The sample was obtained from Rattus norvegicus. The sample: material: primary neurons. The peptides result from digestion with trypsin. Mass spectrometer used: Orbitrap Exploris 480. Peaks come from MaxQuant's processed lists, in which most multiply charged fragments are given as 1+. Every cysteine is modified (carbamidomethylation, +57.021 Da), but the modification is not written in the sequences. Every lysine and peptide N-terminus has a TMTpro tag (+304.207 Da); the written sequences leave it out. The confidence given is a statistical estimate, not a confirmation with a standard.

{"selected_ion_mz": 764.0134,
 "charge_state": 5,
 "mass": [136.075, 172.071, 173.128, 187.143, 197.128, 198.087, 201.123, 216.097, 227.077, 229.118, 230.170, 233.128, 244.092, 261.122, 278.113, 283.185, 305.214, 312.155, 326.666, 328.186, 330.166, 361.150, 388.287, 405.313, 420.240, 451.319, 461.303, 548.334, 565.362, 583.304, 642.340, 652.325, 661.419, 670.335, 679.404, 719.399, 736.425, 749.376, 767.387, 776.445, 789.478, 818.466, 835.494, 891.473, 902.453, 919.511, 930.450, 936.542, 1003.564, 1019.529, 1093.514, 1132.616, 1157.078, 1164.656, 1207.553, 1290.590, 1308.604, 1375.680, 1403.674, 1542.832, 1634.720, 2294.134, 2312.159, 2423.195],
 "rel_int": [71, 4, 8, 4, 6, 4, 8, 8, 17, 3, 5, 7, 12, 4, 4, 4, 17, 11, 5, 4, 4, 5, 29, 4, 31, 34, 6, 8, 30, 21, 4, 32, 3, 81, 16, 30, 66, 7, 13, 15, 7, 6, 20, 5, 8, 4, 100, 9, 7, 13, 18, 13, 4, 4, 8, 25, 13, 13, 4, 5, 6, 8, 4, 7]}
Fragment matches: 451.319 = y1, 565.362 = y2, 283.185 = y2++, 679.404 = y3, 736.425 = y4, 835.494 = y5, 936.542 = y6, 1164.656 = y8, 420.240 = b1, 583.304 = b2, 670.335 = b3, 767.387 = b4, 930.450 = b5, 1093.514 = b6, 1207.553 = b7, 1308.604 = b8, 2312.159 = b14, 548.334 = y2-NH3, 719.399 = y4-NH3, 818.466 = y5-NH3, 919.511 = y6-NH3, 652.325 = b3-H2O, 749.376 = b4-H2O, 1290.590 = b8-H2O, 1403.674 = b9-H2O, 1634.720 = b11-NH3, 2294.134 = b14-H2O, 2423.195 = b15-NH3, 1375.680 = b18-NH3++, 642.340 = a3, 902.453 = a5, 172.071 = GN internal, 173.128 = TV-CO internal, 198.087 = NT-H2O internal, 201.123 = TV internal, 216.097 = NT internal, 229.118 = ID internal, 233.128 = PY-CO internal, 244.092 = DQ internal, 261.122 = PY internal, 278.113 = YN internal, 312.155 = TID-H2O internal, 328.186 = IVD internal, 330.166 = TID internal, 661.419 = DLK internal, 776.445 = DDLK internal, 789.478 = LKDQ internal, 136.075 = imm Y, 305.214 = whole tag
Candidate: N(deam)YSPYYNTIDDLKDQIVDLTVGNNK
ID confidence: 99%
Other contenders: none close
Precursor mass error: +5.7 ppm
Share of listed intensity explained: 87%
Cleavages seen: 16 of 24
Protein match: Keratin, type I cytoskeletal 9 (KRT9, P35527)
Order taken from the database: I9-D14, Q15-V17, D18-L19